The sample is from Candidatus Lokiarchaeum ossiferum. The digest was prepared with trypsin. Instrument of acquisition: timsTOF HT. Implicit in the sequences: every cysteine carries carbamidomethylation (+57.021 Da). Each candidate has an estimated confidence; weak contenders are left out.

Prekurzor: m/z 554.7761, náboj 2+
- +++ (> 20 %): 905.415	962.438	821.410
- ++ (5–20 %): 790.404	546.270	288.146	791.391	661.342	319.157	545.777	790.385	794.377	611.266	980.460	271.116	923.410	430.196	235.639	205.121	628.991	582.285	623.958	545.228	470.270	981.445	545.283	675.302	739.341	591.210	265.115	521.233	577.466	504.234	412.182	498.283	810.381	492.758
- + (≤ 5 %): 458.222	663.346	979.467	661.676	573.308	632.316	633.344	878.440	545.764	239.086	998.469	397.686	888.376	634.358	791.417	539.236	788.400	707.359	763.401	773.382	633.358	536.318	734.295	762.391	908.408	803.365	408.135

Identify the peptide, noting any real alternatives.
MRPLYEDGK
Estimated confidence: very high, 99%

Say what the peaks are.
y3	319.16
y5	611.27
y7	821.41
b2	288.15
b4	498.28
b5	661.34
b6	790.39
b7	905.42
b8	962.44
y4-18	430.20
b7-17	888.38
a6	762.39
prec-18^2	545.78
prec-17^2	546.27
int. YED	408.14

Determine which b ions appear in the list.
b2, b4, b5, b6, b7 and b8.